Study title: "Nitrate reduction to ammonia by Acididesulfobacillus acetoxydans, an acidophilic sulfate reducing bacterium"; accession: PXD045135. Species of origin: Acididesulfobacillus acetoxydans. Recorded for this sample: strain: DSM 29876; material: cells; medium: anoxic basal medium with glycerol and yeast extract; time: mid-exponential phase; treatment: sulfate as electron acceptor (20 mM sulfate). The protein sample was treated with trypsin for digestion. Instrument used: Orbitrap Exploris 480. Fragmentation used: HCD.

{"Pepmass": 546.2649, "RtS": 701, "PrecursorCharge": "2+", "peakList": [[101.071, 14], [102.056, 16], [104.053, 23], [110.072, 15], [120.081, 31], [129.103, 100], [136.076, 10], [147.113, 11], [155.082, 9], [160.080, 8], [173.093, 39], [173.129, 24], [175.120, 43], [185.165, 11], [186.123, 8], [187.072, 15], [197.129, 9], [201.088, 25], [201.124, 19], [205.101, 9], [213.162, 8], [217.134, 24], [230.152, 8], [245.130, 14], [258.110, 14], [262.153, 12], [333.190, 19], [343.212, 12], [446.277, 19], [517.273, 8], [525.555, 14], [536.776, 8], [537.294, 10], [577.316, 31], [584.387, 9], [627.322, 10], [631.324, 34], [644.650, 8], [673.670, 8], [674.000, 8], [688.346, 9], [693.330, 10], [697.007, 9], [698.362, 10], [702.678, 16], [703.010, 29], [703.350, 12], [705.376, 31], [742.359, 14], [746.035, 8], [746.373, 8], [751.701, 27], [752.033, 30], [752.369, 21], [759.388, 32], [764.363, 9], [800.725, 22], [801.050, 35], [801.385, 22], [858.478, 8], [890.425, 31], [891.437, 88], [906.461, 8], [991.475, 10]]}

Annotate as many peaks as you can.
y1 175.120
y2 262.153
y3 333.190
y4 446.277
y5 577.316
y6 705.376
y8 891.437
b2 201.088
b3 258.110
y6-NH3 688.346
a2 173.093
imm(Q) 101.071
imm(E) 102.056
imm(M) 104.053

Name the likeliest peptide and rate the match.
#1 AEGEQMLASR 0.99
Likely co-fragmented peptide: VTMQNLNDR [z=2] - b2 201.124, y4 517.273, y5 631.324, y7 890.425, y8 991.475